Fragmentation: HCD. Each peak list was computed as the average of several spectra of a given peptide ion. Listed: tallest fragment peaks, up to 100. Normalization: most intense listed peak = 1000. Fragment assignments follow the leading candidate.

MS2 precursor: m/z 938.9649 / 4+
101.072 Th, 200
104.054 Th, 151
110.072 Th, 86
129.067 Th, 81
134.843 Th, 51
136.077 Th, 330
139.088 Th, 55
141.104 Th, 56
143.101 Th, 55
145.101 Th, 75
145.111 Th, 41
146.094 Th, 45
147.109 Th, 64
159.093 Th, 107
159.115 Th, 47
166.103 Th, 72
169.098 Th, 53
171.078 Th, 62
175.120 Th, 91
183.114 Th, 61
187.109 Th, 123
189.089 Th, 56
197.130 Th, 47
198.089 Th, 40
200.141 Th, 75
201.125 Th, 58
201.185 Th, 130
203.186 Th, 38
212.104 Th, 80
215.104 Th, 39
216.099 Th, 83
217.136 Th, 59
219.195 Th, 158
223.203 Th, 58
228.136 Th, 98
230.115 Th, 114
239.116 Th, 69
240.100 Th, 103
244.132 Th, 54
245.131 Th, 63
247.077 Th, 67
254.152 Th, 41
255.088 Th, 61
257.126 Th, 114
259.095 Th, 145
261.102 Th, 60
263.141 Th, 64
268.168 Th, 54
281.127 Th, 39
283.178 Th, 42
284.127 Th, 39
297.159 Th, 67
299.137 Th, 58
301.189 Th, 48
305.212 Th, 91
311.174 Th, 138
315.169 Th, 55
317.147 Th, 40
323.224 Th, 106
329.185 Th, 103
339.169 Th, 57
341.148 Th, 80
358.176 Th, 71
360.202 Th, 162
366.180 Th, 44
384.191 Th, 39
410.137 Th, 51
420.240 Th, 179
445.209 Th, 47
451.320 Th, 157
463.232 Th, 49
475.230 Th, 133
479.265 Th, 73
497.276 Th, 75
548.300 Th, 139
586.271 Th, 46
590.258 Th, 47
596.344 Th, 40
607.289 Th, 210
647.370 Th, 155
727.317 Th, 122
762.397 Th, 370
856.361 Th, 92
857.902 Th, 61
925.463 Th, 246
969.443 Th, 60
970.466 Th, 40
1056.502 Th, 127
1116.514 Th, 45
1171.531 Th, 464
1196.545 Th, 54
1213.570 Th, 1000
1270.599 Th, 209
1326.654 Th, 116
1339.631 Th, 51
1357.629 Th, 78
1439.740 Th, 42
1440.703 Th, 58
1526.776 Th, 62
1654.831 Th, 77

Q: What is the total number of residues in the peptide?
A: Its length is 31 residues.

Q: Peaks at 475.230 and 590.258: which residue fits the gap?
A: Here the gap is 115.028, a match for aspartate (D) with its residue mass of 115.027.

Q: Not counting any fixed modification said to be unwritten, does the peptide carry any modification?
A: Yes. Mods: an iTRAQ 8-plex tag on the N-terminus.

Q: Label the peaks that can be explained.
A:
175.12 → y1 +R
360.20 → y3 +AN
475.23 → y4 +D
590.26 → y5 +D
727.32 → y6 +H
856.36 → y7 +E
969.44 → y8 +L
1116.51 → y9 +F
1213.57 → y10 +P
607.29 → y10^2+
1326.65 → y11 +I
1439.74 → y12 +L
1526.78 → y13 +S
1654.83 → y15 +GA
420.24 → b1 +[+304.2054]-D
548.30 → b2 +Q
647.37 → b3 +V
762.40 → b4 +D
925.46 → b5 +Y
1056.50 → b6 +M
1171.53 → b7 +D
1270.60 → b8 +V
1357.63 → b9 +S
1196.55 → y10-NH3
1339.63 → b9-H2O
129.07 → int(GA)
159.12 → int(VS-CO)
169.10 → int(VS-H2O)
171.08 → int(ST-H2O)
183.11 → int(SL-H2O)
187.11 → int(VS)
189.09 → int(ST)
198.09 → int(GAS-H2O)
200.14 → int(QV-CO)
201.13 → int(SL)
212.10 → int(TQ-H2O)
215.10 → int(VD)
216.10 → int(GAS)
217.14 → int(PF-CO)
228.14 → int(QV)
230.12 → int(TQ)
244.13 → int(SVG)
245.13 → int(PF)
247.08 → int(MD)
257.13 → int(QQ)
299.14 → int(STQ-H2O)
315.17 → int(SVGA)
317.15 → int(STQ)
329.19 → int(GASL)
358.18 → int(TQQ)
410.14 → int(DYM)
445.21 → int(STQQ)
101.07 → imm(Q)
104.05 → imm(M)
110.07 → imm(H)
136.08 → imm(Y)
305.21 → whole tag

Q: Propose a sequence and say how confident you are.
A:
#1 [+304.2054]-DQVDYMDVSTQQVVSVGASLIPFLEHDDANR	high